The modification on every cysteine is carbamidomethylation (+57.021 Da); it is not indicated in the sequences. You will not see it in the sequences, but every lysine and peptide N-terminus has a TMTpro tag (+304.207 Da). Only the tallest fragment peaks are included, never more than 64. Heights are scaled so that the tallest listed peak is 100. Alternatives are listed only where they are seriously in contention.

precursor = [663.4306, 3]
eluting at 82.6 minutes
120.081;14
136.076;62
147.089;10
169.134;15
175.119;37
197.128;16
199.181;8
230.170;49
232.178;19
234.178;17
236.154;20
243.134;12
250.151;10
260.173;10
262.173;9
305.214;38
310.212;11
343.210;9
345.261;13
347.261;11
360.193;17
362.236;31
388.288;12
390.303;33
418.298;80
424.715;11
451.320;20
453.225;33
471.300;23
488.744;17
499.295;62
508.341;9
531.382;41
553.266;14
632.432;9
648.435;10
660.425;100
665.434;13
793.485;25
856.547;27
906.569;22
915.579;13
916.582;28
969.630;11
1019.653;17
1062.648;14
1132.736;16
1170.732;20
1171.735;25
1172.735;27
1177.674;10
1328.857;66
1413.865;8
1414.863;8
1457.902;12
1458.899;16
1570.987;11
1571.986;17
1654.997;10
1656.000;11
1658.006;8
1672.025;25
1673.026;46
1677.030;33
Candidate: LLEPVLLLGKER
Certainty: 0.99
PTMs: only the fixed ones
Chemical formula: C80[13C]14H164N18[15N]4O23
Monoisotopic mass: 1987.2691 Da
Matched intensity: 41%
Observed mass: 1987.270 Da
Fragment ions: b3 at 660.425, b1 at 418.298, y9 at 1328.857, b2 at 531.382, tag ion at 305.214, y1 at 175.119, a1 at 390.303, b5 at 856.547, y4 at 793.485, y5 at 906.569, y6 at 1019.653, y11 M+1 at 1571.986, y10 M+1 at 1458.899, y7 at 1132.736, y10 at 1457.902, y11 at 1570.987, int(PVL) at 310.212, b6 at 969.630, a3 at 632.432

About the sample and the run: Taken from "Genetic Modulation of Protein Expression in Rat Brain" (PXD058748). The sample under study is from Rattus norvegicus. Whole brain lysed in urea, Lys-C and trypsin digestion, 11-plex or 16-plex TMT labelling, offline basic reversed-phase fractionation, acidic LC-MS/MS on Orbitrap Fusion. Conditions of this sample: material: whole brain. Proteolytic enzyme: trypsin. Fragment spectra were generated by HCD and measured on Orbitrap Fusion.